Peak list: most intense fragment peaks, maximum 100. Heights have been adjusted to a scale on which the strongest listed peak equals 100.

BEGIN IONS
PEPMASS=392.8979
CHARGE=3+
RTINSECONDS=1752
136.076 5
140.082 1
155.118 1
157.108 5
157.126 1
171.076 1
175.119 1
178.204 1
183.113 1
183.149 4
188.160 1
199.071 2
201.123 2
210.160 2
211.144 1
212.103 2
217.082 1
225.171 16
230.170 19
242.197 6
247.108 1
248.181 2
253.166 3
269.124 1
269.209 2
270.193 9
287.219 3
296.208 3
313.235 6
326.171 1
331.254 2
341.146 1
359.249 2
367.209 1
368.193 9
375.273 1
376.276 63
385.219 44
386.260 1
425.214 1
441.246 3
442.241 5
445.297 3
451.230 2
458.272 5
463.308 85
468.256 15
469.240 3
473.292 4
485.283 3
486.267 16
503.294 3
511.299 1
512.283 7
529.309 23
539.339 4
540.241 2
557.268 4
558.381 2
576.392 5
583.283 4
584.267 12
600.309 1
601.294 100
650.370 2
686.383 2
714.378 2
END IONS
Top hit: RIDTDLSK(tmt) (99%)
Formula: C47[13C]4H90N13[15N]O17
Calculated monoisotopic mass: 1175.6713 Da
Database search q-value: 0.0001
Species: Mus musculus
Stretches of unproven order: R1-I2
Fragment ions: 183.113 [int. LS-H2O], 199.071 [int. DT-H2O], 201.123 [int. LS], 217.082 [int. DT], 230.170 [cleaved tag], 242.197 [a2], 253.166 [b2-NH3], 270.193 [b2], 359.249 [y1-NH3], 367.209 [b3-H2O], 368.193 [b3-NH3], 376.276 [y1], 385.219 [b3], 445.297 [y2-H2O], 458.272 [a4], 463.308 [y2], 468.256 [b4-H2O], 469.240 [b4-NH3], 486.267 [b4], 558.381 [y3-H2O], 576.392 [y3], 583.283 [b5-H2O], 584.267 [b5-NH3], 601.294 [b5], 686.383 [a6], 714.378 [b6]

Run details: organism=Mus musculus. Recorded for this sample: run type: fraction series; material: liver; genotype: Hlcs floxed; time: 24 h fasted; tmt mix: eGFP-injected control and iCre-injected Hlcs liver knockout; fraction: 10. Cleaved with trypsin. Fragmentation by HCD; spectra measured on Orbitrap Fusion Lumos.